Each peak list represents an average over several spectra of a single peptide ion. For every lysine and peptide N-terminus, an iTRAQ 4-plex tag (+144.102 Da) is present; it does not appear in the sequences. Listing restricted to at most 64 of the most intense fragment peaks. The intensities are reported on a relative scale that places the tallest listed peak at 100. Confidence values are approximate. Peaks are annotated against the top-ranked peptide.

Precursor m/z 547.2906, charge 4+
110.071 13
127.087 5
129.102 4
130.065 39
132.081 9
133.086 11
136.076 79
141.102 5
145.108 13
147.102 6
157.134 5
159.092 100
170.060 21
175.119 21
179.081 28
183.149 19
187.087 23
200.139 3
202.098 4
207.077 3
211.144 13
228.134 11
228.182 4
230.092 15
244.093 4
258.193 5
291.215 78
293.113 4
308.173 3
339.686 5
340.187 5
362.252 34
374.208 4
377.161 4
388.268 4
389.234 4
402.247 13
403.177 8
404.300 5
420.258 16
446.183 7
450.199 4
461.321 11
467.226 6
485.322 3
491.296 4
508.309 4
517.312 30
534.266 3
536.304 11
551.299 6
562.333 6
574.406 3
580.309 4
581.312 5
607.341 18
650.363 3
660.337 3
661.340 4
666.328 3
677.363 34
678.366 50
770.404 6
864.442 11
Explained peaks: 291.215 is y1; 362.252 is y2; 461.321 is y3; 574.406 is y4; 258.193 is b1; 389.234 is b2; 536.304 is b3; 607.341 is b4; 770.404 is b5; 508.309 is a3; 136.076 is Y immonium; 145.108 is tag ion
Best hit: LMFAYINNENEELVAK
Assignment confidence: 0.99
Mods: only the fixed ones
Molecular formula: C93[13C]6H156N22[15N]2O29S

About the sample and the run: The analysed material came from Plasmodium falciparum. Ions fragmented via HCD.